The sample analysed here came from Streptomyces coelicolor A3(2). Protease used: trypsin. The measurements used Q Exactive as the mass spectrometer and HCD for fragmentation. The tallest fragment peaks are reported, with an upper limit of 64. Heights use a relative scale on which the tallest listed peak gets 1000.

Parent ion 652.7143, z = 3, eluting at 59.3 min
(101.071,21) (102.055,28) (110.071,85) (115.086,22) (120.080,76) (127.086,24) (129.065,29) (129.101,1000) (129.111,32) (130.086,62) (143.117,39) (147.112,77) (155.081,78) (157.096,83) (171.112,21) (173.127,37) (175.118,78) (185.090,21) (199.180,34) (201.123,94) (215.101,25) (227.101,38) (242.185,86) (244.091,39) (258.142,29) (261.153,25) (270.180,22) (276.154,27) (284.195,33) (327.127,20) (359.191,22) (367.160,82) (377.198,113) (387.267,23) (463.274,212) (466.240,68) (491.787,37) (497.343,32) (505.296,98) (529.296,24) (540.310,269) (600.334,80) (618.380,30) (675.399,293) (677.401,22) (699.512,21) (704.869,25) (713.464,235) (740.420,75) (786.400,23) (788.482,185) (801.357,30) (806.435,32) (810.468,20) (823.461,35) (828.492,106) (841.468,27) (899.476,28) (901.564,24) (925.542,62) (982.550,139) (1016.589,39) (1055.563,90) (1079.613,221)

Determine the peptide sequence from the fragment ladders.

The 3+ precursor ion, m/z 652.7143, has neutral mass 1955.121 Da.

The y ions, taken from the C-terminus, build up from water plus a proton (19.018):
y1 147.112: +128.094 = K
y2 276.154: +129.042 = E
y3 377.198: +101.044 = T
y4 505.296: +128.098 = K
y5 618.380: +113.084 = L/I
y6 675.399: +57.019 = G
y7 788.482: +113.083 = L/I
y8 901.564: +113.082 = L/I
y9 1016.589: +115.025 = D
What is left from the last y ion to MH+: 939.54 = a gap, left open

Stepping through the b ions from the N-terminus, beginning from a proton (1.007):
b? 157.096: +156.089 = possibly R, or G + V
b? 270.180: +113.084 = L/I
b? 497.343: +227.163 = possibly K + V
b? 740.420: +243.077 = possibly D + Q, or E + N
b? 841.468: +101.048 = T
b? 1055.563: +214.095 = possibly D + V

The complement of y 1016.589 lies 99.08 from b 841.468: V

That gives <gap 156.089>L<gap 227.163><gap 243.077>TVDLLGLKTEK; these steps do not settle the rest. Leu and Ile weigh the same, so both are written L.

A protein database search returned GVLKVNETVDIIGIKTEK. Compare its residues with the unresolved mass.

Gap 156.089 -> GV (156.090)
Gap 227.163 -> KV (227.163)
Gap 243.077 -> NE (243.086)
Total: 1955.130 Da calculated, 1955.121 Da from the precursor.

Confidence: 99%
Peak identities: {"129.101": "a2", "675.399": "y6", "788.482": "y7", "377.198": "y3", "505.296": "y4", "201.123": "internal TV", "1055.563": "b10", "242.185": "a3", "157.096": "b2", "600.334": "y11-NH3 2+", "147.112": "y1", "740.420": "b7", "130.086": "y1-NH3", "244.091": "internal NE", "143.117": "internal IG-CO", "1016.589": "y9", "173.127": "internal TV-CO", "823.461": "b8-H2O", "284.195": "internal IIG", "497.343": "b5", "618.380": "y5", "258.142": "y2-H2O", "102.055": "E immonium", "841.468": "b8", "276.154": "y2", "215.101": "internal VD", "901.564": "y8", "270.180": "b3", "359.191": "y3-H2O", "171.112": "internal IG"}